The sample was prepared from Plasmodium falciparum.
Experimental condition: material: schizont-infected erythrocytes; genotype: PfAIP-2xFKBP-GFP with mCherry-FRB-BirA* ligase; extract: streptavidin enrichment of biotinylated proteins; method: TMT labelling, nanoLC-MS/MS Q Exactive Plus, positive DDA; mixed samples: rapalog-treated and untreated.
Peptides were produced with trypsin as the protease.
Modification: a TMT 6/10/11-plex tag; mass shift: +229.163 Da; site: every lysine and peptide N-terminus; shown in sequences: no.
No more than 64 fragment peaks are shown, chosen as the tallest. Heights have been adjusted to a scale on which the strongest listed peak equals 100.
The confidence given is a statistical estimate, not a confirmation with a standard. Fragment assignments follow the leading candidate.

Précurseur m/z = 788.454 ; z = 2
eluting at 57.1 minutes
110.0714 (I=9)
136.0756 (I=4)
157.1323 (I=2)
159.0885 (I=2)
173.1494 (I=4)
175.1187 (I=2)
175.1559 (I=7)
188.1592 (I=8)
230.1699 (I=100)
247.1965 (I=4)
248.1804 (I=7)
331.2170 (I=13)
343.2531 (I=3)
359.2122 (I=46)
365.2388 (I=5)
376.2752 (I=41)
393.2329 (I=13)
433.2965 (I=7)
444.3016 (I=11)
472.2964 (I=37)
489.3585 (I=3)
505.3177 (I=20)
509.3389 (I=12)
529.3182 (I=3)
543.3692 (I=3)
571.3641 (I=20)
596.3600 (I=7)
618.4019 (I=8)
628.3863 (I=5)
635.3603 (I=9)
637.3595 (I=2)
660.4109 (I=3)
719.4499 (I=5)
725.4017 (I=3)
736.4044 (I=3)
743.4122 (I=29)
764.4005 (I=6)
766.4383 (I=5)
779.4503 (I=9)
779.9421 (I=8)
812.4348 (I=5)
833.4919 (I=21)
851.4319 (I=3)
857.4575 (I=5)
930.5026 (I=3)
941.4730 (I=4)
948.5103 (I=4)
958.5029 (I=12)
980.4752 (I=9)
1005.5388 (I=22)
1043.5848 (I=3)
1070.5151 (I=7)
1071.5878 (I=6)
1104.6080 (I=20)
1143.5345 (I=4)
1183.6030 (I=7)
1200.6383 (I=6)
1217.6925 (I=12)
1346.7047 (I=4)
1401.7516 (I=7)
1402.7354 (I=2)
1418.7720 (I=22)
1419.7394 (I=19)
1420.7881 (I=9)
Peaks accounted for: 376.2752 -> y1 +K; 505.3177 -> y2 +E; 618.4019 -> y3 +I; 719.4499 -> y4 +T; 833.4919 -> y5 +N; 948.5103 -> y6 +D; 1005.5388 -> y7 +G; 1104.6080 -> y8 +V; 1217.6925 -> y9 +I; 359.2122 -> b1 +E; 472.2964 -> b2 +I; 571.3641 -> b3 +V; 628.3863 -> b4 +G; 743.4122 -> b5 +D; 857.4575 -> b6 +N; 958.5029 -> b7 +T; 1071.5878 -> b8 +I; 1200.6383 -> b9 +E; 930.5026 -> y6-H2O; 725.4017 -> b5-H2O; 941.4730 -> b7-NH3; 1183.6030 -> b9-NH3; 331.2170 -> a1; 444.3016 -> a2; 543.3692 -> a3; 779.4503 -> p-H2O(2+); 779.9421 -> p-NH3(2+); 230.1699 -> intact tag
Peptide: EIVGDNTIEK - 99%
Mods: only the fixed ones
Elemental formula: C63[13C]8H120N14[15N]2O23
Share of listed intensity explained: 68%
Measured neutral mass: 1574.893 Da